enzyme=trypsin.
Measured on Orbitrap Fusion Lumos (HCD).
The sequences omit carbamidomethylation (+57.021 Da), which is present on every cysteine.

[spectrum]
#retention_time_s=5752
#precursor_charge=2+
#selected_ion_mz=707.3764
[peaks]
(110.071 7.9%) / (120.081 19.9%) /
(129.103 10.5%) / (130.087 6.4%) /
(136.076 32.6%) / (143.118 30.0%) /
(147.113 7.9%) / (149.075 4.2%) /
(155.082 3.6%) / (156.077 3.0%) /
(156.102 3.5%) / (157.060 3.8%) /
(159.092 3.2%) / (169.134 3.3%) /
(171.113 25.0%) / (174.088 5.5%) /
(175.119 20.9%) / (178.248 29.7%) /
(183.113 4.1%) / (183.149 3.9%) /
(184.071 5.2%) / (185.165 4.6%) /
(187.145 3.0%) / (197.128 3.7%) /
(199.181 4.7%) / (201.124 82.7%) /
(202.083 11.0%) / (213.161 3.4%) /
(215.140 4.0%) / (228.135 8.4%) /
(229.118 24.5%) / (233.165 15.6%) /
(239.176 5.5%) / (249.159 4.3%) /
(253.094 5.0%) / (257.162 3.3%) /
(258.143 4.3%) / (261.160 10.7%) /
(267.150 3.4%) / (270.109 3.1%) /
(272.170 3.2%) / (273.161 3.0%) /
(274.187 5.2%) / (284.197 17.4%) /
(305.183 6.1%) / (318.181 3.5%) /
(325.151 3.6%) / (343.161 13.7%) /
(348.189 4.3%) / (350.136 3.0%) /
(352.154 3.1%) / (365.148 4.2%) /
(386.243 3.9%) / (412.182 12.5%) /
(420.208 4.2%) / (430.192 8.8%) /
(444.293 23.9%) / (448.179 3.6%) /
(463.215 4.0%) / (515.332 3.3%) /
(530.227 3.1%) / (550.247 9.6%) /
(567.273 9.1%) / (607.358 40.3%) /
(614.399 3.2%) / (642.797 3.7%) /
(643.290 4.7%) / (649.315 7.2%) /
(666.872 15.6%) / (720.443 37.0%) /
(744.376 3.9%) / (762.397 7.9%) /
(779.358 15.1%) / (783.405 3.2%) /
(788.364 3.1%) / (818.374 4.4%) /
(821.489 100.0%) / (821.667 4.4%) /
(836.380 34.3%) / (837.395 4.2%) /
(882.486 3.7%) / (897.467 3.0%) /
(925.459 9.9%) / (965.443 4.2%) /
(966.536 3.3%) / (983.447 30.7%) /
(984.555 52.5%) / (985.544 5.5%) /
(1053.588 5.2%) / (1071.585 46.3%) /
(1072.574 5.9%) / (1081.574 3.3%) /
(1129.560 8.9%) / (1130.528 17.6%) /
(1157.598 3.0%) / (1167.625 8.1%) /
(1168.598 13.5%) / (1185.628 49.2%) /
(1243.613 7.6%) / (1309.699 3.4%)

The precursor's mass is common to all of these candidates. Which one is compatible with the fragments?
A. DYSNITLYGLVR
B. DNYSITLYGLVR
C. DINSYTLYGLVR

C, i.e. DINSYTLYGLVR. Series b and y, matched ions: 6 for A, 6 for B and 12 for C.

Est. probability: 99%
Assignments: {"175.119": "y1", "274.187": "y2", "444.293": "y4", "607.358": "y5", "720.443": "y6", "821.489": "y7", "984.555": "y8", "1071.585": "y9", "1185.628": "y10", "229.118": "b2", "343.161": "b3", "430.192": "b4", "257.162": "y2-NH3", "966.536": "y8-H2O", "1167.625": "y10-H2O", "1168.598": "y10-NH3", "325.151": "b3-H2O", "412.182": "b4-H2O", "201.124": "a2", "174.088": "int. NS-CO", "184.071": "int. NS-H2O", "185.165": "int. LV-CO", "187.145": "int. TL-CO", "197.128": "int. TL-H2O", "202.083": "int. NS", "213.161": "int. LV", "215.140": "int. TL", "228.135": "int. IN", "365.148": "int. NSY", "136.076": "immonium Y"}
Probably co-isolated: AVLFFGPDFDGTK, 2+, precursor 707.36. Ions: y1 147.113, b2 171.113, b3 284.197, y3 305.183, y4 420.208, y7 779.358, y8 836.380, y9 983.447